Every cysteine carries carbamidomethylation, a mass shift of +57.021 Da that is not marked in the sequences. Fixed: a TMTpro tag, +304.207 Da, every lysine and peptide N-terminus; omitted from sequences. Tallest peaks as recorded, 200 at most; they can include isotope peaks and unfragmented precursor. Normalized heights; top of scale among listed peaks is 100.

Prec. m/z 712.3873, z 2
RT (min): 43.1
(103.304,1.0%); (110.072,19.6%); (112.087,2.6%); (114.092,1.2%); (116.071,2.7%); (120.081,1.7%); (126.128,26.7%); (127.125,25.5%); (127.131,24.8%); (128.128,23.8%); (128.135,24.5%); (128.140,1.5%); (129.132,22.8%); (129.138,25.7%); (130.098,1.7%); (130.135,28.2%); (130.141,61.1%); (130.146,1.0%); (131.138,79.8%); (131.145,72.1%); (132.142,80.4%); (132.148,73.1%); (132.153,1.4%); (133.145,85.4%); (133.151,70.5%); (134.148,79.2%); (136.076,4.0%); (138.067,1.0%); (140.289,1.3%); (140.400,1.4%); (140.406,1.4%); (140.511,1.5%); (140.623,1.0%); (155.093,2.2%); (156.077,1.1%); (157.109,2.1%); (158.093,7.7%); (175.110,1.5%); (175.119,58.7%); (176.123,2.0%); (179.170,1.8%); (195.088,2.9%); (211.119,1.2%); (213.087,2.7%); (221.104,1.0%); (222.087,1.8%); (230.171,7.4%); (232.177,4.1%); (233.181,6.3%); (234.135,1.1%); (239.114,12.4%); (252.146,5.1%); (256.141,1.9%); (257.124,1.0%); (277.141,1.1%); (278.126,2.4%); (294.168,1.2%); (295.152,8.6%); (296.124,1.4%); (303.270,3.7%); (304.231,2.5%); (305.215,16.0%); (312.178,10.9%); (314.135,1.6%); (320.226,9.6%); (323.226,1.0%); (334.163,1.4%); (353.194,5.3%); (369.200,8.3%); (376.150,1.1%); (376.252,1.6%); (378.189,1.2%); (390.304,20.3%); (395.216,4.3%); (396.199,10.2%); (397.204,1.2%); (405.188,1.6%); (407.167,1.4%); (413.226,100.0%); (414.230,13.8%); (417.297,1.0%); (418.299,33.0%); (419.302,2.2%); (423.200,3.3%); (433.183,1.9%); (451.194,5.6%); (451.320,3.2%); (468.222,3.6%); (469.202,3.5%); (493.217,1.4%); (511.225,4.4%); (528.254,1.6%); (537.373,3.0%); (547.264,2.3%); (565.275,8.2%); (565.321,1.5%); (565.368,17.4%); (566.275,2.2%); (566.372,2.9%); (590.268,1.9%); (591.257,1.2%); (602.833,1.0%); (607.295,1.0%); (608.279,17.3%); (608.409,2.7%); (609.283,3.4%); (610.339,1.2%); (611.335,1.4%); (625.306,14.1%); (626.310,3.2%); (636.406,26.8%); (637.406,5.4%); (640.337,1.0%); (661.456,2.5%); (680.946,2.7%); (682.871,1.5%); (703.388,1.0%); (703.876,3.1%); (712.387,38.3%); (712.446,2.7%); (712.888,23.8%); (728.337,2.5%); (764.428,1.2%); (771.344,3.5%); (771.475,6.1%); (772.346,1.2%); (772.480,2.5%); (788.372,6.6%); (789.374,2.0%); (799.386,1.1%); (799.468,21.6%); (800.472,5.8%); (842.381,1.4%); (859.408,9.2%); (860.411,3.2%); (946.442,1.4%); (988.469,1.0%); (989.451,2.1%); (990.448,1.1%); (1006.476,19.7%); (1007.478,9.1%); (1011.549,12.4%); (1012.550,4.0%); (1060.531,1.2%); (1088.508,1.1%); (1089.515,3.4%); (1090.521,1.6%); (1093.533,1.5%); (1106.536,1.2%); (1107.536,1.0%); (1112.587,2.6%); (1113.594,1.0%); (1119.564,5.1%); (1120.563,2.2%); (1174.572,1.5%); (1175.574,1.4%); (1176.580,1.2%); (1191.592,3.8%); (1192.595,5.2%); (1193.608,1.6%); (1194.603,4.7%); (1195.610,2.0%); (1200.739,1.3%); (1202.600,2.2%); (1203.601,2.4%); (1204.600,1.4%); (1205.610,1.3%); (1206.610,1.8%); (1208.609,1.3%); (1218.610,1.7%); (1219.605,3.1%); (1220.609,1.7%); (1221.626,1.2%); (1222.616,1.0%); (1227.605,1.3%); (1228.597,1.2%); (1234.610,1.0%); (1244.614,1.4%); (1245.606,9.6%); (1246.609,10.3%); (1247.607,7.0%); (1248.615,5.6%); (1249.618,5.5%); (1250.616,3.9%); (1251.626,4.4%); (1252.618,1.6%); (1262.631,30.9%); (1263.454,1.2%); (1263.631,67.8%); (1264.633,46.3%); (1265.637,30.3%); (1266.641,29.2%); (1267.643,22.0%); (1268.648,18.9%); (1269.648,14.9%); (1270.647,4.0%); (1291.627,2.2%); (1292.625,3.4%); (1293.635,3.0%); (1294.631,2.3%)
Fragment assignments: y1 +R = 175.12; y2 +H = 312.18; y3 +T = 413.23; y4 +D = 528.25; y5 +P = 625.31; y6 +Y = 788.37; y7 +A = 859.41; y8 +F = 1006.48; b1 +L = 418.30; b2 +F = 565.37; b3 +A = 636.41; b4 +Y = 799.47; b6 +PD = 1011.55; b7 +T = 1112.59; y1-H2O = 157.11; y1-NH3 = 158.09; y2-H2O = 294.17; y2-NH3 = 295.15; y3-H2O = 395.22; y3-NH3 = 396.20; y4-NH3 = 511.23; y5-H2O = 607.30; y5-NH3 = 608.28; y6-NH3 = 771.34; y7-NH3 = 842.38; y8-H2O = 988.47; y8-NH3 = 989.45; a1 = 390.30; a2 = 537.37; a3 = 608.41; a4 = 771.48; precursor-H2O²⁺ = 703.39; precursor-NH3²⁺ = 703.88; precursor²⁺ = 712.39; int TH-CO = 211.12; int PD = 213.09; int TH-H2O = 221.10; int TH = 239.11; int PDT-H2O = 296.12; int PDT = 314.14; int YPD = 376.15; int PDTH = 451.19; imm H = 110.07; imm R-NH3 = 112.09; imm F = 120.08; imm Y = 136.08; intact tag = 305.22; tag reporter = 126.13; tag reporter = 127.13; tag reporter = 127.13; tag reporter = 128.13; tag reporter = 128.14; tag reporter = 128.14; tag reporter = 129.13; tag reporter = 129.14; tag reporter = 130.14; tag reporter = 130.14; tag reporter = 130.15; tag reporter = 131.14; tag reporter = 131.15; tag reporter = 132.14; tag reporter = 132.15; tag reporter = 132.15; tag reporter = 133.15; tag reporter = 133.15; tag reporter = 134.15; y1 iso1 = 176.12; y3-NH3 iso1 = 397.20; y3 iso1 = 414.23; b1 iso1 = 419.30; b2 iso1 = 566.37; y5-NH3 iso1 = 609.28; y5 iso1 = 626.31; b3 iso1 = 637.41; precursor²⁺ iso1 = 712.89; y6-NH3 iso1 = 772.35; a4 iso1 = 772.48; y6 iso1 = 789.37; b4 iso1 = 800.47; y7 iso1 = 860.41; y8-NH3 iso1 = 990.45; y8 iso1 = 1007.48; b6 iso1 = 1012.55; b7 iso1 = 1113.59
Best hit: LFAYPDTHR (confidence 0.99)
PTMs: only the fixed ones
Chemical formula: C60[13C]7H99N15[15N]2O17
Error: +1.4 ppm
Explained intensity: 73%
Bonds covered: 8 of 8
Order not shown by the fragments: none

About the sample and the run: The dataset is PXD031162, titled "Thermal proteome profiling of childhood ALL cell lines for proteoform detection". Organism of origin: Homo sapiens. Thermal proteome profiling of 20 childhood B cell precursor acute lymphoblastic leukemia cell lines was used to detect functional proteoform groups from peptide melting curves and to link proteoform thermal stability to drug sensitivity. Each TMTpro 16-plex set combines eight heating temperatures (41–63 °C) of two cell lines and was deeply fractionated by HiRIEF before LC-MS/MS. Recorded for this sample: material: cells; health: childhood B cell precursor acute lymphoblastic leukemia; extract: soluble protein after heat treatment; fraction: 55. Protease: trypsin. MS2 spectra: HCD, acquired on Q Exactive HF.